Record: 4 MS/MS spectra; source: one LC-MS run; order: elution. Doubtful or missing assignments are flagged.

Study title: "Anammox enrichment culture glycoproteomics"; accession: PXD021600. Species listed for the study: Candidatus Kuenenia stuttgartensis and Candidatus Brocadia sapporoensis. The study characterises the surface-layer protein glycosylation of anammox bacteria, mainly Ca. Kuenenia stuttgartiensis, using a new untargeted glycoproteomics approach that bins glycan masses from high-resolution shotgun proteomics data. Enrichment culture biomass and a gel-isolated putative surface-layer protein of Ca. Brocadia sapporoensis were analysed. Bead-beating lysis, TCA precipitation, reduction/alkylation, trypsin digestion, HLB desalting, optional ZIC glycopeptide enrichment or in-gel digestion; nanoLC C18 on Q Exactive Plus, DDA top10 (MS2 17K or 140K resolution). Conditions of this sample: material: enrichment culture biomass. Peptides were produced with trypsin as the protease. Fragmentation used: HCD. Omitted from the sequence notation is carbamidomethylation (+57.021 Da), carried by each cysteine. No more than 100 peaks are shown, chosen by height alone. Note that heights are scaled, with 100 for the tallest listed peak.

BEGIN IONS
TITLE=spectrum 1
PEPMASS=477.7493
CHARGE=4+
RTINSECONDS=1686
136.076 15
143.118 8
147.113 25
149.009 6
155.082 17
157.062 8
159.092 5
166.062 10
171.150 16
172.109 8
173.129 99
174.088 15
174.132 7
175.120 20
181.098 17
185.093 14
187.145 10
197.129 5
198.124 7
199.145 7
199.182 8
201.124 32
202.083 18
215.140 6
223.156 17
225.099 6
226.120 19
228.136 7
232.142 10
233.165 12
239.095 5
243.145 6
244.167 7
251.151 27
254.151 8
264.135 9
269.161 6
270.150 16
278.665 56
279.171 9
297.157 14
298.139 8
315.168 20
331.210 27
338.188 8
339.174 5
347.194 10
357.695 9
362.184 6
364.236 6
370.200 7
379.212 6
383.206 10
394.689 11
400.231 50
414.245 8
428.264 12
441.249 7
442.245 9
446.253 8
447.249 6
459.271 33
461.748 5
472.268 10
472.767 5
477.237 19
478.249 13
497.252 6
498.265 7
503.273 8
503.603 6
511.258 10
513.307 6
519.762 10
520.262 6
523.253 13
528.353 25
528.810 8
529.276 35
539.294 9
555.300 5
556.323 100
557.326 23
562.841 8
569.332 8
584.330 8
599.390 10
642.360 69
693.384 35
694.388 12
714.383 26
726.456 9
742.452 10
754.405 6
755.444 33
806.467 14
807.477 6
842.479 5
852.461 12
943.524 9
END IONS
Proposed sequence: M(+15.99)PGVGEHQIHIHPQAAR(+14.02)
Match confidence: 55%
Alternative assignments: MP(+15.99)GVGEHQIHIHPQAAR(+14.02), 20%; another sequence or form, 25%
The doubt is over which residue is modified.
Annotated peaks (best match):
| m/z | ion |
|---|---|
| 172.109 | y1-NH3 |
| 181.098 | b2-CH4SO |
| 243.145 | y2-NH3 |
| 254.151 | int. PGV |
| 270.150 | y5-NH3++ |
| 278.665 | y5++ |
| 297.157 | int. PQA |
| 331.210 | y3 |
| 347.194 | y6++ |
| 364.236 | int. IHI |
| 379.212 | int. HQI |
| 441.249 | y11+++ |
| 442.245 | y4-NH3 |
| 459.271 | y4 |
| 461.748 | prec-CH4SO++++ |
| 472.268 | y8++ |
| 472.767 | y8++ 13C |
| 503.273 | y13+++ |
| 503.603 | y13+++ 13C |
| 523.253 | b6-CH4SO |
| 528.810 | y9++ |
| 539.294 | y5-NH3 |
| 555.300 | y15+++ |
| 556.323 | y5 |
| 557.326 | y5 13C |
| 584.330 | y10-NH3++ |
| 693.384 | y6 |
| 694.388 | y6 13C |
| 754.405 | y13++ |
| 806.467 | y7 |
| 807.477 | y7 13C |
| 943.524 | y8 |

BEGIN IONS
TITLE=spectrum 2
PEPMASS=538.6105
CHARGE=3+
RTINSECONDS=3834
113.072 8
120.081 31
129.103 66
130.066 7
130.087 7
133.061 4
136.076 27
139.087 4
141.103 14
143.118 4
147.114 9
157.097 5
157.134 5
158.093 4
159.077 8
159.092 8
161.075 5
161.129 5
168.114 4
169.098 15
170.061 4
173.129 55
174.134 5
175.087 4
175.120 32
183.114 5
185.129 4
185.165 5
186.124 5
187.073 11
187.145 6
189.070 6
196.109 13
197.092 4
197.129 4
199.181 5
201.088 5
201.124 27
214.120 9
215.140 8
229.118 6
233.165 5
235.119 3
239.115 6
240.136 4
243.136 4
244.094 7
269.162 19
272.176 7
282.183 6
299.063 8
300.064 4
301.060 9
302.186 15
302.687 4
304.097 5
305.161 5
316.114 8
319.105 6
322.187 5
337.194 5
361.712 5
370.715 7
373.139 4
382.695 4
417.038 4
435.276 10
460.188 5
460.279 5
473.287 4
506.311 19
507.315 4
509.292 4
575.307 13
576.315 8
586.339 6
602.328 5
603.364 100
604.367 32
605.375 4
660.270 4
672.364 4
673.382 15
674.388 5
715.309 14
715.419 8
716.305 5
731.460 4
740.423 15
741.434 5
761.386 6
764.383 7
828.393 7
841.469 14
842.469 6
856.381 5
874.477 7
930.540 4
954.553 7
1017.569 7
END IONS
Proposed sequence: (+27.99)-KGMDAELTHPAIFR
Match confidence: 80%
Alternative assignments: another sequence or form, 20%
Annotated peaks:
| m/z | ion |
|---|---|
| 120.081 | Imm-F |
| 129.103 | a1 |
| 141.103 | int. PA-CO |
| 157.097 | b1 |
| 157.134 | int. AI-CO |
| 158.093 | y1-NH3 |
| 159.077 | int. DA-CO |
| 161.075 | int. GM-CO |
| 169.098 | int. PA |
| 175.120 | y1 |
| 185.129 | int. AI |
| 186.124 | a2 |
| 187.073 | int. DA |
| 187.145 | int. LT-CO |
| 189.070 | int. GM |
| 196.109 | b2-H2O |
| 197.092 | b2-NH3 |
| 197.129 | int. LT-H2O |
| 201.088 | int. AE |
| 214.120 | b2 |
| 215.140 | int. LT |
| 235.119 | int. HP |
| 239.115 | int. TH |
| 243.136 | int. EL |
| 282.183 | int. PAI |
| 302.186 | y5++ |
| 302.687 | y5++ 13C |
| 304.097 | int. GMD |
| 305.161 | y2-NH3 |
| 316.114 | int. DAE |
| 322.187 | y2 |
| 370.715 | y6++ |
| 435.276 | y3 |
| 460.188 | b4 |
| 506.311 | y4 |
| 507.315 | y4 13C |
| 586.339 | y5-NH3 |
| 603.364 | y5 |
| 604.367 | y5 13C |
| 605.375 | y5 13C2 |
| 660.270 | b6 |
| 740.423 | y6 |
| 841.469 | y7 |
| 842.469 | y7 13C |
| 954.553 | y8 |

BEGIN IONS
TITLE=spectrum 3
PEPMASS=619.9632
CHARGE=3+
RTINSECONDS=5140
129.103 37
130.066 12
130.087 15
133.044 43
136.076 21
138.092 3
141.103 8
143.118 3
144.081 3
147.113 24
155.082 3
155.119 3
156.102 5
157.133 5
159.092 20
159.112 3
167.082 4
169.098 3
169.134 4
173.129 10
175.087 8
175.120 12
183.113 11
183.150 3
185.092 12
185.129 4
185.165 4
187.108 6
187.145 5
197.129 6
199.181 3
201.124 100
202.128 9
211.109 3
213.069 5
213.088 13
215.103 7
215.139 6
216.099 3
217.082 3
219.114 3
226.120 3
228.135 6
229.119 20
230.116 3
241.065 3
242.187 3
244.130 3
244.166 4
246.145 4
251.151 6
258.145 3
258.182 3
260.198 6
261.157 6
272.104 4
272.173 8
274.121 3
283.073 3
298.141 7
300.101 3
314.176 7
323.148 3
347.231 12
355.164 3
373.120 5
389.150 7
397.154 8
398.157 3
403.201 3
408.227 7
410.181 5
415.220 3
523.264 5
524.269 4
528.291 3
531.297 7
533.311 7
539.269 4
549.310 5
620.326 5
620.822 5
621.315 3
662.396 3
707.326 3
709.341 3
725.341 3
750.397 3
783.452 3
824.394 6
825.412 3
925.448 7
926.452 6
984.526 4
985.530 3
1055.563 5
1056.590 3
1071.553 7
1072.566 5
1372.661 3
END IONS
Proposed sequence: DLCPDWSGQHIW(+15.99)SLK
Match confidence: 50%
Alternative assignments: DLCPDW(+15.99)SGQHIWSLK, 25%; another sequence or form, 25%
The doubt is over which residue is modified.
Annotated peaks (best match):
| m/z | ion |
|---|---|
| 129.103 | y1-H2O |
| 130.087 | y1-NH3 |
| 133.044 | Imm-C(cam) |
| 147.113 | y1 |
| 159.092 | Imm-W |
| 201.124 | a2 |
| 202.128 | a2 13C |
| 211.109 | b2-H2O |
| 229.119 | b2 |
| 242.187 | y2-H2O |
| 260.198 | y2 |
| 323.148 | int. GQH |
| 347.231 | y3 |
| 373.120 | int. CPD |
| 389.150 | b3 |
| 403.201 | int. IW(+15.99)S |
| 410.181 | int. SGQH |
| 531.297 | y4-H2O |
| 549.310 | y4 |
| 662.396 | y5 |
| 984.526 | y8 |
| 985.530 | y8 13C |
| 1071.553 | y9 |
| 1372.661 | y11 |

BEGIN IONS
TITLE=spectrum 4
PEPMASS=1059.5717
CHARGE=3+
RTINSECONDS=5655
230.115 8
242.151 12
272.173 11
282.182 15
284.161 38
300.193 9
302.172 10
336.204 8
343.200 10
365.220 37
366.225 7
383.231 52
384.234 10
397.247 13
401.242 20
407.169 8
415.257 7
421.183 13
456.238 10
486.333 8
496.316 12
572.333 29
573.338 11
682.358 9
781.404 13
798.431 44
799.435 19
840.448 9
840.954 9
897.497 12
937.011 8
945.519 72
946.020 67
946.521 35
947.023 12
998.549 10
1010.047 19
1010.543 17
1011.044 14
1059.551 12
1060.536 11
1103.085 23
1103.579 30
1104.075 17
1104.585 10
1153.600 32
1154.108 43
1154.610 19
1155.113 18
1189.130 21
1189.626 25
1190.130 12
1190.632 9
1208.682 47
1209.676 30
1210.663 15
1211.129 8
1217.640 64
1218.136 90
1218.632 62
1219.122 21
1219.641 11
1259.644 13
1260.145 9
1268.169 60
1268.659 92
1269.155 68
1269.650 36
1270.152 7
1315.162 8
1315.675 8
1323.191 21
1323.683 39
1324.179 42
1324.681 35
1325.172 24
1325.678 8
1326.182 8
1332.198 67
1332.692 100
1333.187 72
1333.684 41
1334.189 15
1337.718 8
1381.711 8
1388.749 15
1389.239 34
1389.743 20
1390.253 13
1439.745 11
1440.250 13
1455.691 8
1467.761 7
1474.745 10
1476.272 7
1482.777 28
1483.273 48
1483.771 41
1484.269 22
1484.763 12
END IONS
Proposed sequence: VISTIQTGATWEPLGREEPLTVPEVHFR(+14.02)
Match confidence: 90%
Alternative assignments: none found
Error: +8.4 ppm; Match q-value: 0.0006
Annotated peaks:
| m/z | ion |
|---|---|
| 230.115 | int. QT |
| 242.151 | int. IQ |
| 282.182 | b3-H2O |
| 284.161 | int. IST-H2O |
| 300.193 | b3 |
| 302.172 | int. IST |
| 336.204 | y2 |
| 343.200 | int. TIQ |
| 383.231 | b4-H2O |
| 384.234 | b4-H2O 13C |
| 401.242 | b4 |
| 415.257 | int. ISTI |
| 456.238 | y3-NH3 |
| 496.316 | b5-H2O |
| 572.333 | y4 |
| 573.338 | y4 13C |
| 682.358 | int. PLGREE |
| 781.404 | y6-NH3 |
| 798.431 | y6 |
| 799.435 | y6 13C |
| 840.448 | y14++ |
| 840.954 | y14++ 13C |
| 897.497 | y7 |
| 937.011 | y16-NH3++ |
| 945.519 | y16++ |
| 946.020 | y16++ 13C |
| 946.521 | y16++ 13C2 |
| 947.023 | y16++ 13C3 |
| 998.549 | y8 |
| 1010.047 | y17++ |
| 1010.543 | y17++ 13C |
| 1011.044 | y17++ 13C2 |
| 1103.085 | y18++ |
| 1103.579 | y18++ 13C |
| 1104.075 | y18++ 13C2 |
| 1104.585 | y18++ 13C3 |
| 1153.600 | y19++ |
| 1154.108 | y19++ 13C |
| 1154.610 | y19++ 13C2 |
| 1155.113 | y19++ 13C3 |
| 1189.130 | y20++ |
| 1189.626 | y20++ 13C |
| 1190.130 | y20++ 13C2 |
| 1190.632 | y20++ 13C3 |
| 1208.682 | y10 |
| 1209.676 | y10 13C |
| 1217.640 | y21++ |
| 1218.136 | y21++ 13C |
| 1218.632 | y21++ 13C2 |
| 1259.644 | y22-NH3++ |
| 1260.145 | y22-NH3++ 13C |
| 1268.169 | y22++ |
| 1323.191 | y23-H2O++ |
| 1323.683 | y23-NH3++ |
| 1324.179 | y23-NH3++ 13C |
| 1324.681 | y23-NH3++ 13C2 |
| 1325.172 | y23-NH3++ 13C3 |
| 1332.198 | y23++ |
| 1332.692 | y23++ 13C |
| 1333.187 | y23++ 13C2 |
| 1333.684 | y23++ 13C3 |
| 1337.718 | y11 |
| 1388.749 | y24++ |
| 1389.239 | y24++ 13C |
| 1389.743 | y24++ 13C2 |
| 1390.253 | y24++ 13C3 |
| 1482.777 | y26++ |
| 1483.273 | y26++ 13C |
| 1483.771 | y26++ 13C2 |
| 1484.269 | y26++ 13C3 |